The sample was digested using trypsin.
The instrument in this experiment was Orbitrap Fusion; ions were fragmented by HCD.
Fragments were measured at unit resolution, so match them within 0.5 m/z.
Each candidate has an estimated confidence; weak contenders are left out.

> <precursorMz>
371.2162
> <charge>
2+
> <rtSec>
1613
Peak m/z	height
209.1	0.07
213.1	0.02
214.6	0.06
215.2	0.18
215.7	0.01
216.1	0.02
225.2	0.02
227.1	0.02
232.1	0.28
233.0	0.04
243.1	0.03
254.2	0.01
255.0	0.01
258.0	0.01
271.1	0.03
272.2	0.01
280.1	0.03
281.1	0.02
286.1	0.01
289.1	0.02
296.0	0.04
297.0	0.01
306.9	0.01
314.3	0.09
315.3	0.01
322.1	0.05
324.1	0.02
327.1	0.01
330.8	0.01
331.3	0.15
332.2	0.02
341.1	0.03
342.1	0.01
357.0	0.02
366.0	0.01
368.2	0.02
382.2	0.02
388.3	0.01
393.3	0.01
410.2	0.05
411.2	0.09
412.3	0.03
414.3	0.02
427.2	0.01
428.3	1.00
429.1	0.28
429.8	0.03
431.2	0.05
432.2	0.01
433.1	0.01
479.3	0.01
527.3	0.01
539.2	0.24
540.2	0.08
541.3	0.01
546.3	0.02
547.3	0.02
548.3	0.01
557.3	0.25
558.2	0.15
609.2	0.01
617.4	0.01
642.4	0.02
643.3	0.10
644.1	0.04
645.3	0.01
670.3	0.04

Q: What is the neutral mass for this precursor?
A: 740.418 Da, i.e. (m/z − 1.00728) × 2.

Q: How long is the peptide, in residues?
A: It contains 7 residues.

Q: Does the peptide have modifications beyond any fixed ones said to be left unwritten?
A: None.

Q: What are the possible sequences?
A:
1. ALEPVGR (0.99)

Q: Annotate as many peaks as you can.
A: 214.6 is y4++; 232.1 is y2; 331.3 is y3; 411.2 is b4; 412.3 is b4 isotope; 428.3 is y4; 429.1 is y4 isotope; 539.2 is y5-H2O; 557.3 is y5

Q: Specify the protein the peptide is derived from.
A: Probable small nuclear ribonucleoprotein G (At2g23930, O82221), residues 72 to 78; the same sequence is also encoded elsewhere (other genes: 6).

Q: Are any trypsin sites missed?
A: Zero missed sites.